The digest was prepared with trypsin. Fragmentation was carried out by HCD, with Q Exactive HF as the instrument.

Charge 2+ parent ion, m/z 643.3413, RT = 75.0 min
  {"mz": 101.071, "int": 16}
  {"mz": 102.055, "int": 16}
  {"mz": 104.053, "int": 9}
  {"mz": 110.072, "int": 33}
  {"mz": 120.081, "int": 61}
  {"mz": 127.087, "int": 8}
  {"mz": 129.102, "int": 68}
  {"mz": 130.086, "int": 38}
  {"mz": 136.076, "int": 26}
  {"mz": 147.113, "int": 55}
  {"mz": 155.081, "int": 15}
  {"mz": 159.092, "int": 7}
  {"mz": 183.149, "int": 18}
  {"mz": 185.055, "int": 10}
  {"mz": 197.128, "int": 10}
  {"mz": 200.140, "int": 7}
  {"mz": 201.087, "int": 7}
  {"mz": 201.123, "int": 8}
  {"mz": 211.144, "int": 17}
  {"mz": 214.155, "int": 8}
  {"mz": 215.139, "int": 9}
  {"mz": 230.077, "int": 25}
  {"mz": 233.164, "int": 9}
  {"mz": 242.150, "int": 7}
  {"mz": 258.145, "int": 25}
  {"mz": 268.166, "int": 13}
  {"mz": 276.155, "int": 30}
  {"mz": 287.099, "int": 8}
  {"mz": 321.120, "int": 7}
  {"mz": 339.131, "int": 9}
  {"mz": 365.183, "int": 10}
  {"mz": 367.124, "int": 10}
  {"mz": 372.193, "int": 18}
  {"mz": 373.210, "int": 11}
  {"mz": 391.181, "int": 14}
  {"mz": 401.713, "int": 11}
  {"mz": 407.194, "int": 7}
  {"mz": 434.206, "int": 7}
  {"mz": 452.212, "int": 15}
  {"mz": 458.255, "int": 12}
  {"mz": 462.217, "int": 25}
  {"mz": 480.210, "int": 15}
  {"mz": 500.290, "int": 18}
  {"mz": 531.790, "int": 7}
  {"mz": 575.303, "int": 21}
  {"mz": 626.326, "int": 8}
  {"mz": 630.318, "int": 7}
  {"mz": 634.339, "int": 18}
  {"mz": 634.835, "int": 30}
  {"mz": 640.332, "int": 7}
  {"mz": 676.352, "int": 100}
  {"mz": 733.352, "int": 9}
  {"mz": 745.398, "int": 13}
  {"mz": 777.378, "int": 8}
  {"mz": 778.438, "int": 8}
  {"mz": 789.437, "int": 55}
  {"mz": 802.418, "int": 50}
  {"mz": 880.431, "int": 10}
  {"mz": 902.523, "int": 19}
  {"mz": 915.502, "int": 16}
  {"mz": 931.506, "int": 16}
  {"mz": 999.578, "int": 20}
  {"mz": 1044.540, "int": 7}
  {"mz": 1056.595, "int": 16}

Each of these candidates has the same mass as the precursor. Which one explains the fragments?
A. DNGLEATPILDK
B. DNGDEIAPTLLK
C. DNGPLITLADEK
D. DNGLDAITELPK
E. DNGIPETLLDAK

Candidate C.

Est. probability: 90%
Fragment annotation:
676.352: y6
129.102: y1-18
147.113: y1
789.437: y7
130.086: y1-17
276.155: y2
230.077: b2
462.217: y4
258.145: y2-18
575.303: y5
999.578: y9
902.523: y8
183.149: internal PL-28
500.290: y9(2+)
211.144: internal PL
102.055: E immonium
1056.595: y10
155.081: internal GP
480.210: b5-17
391.181: y3
268.166: internal GPL
367.124: b4-17
197.128: internal IT-18
215.139: internal IT
287.099: b3
127.087: internal GP-28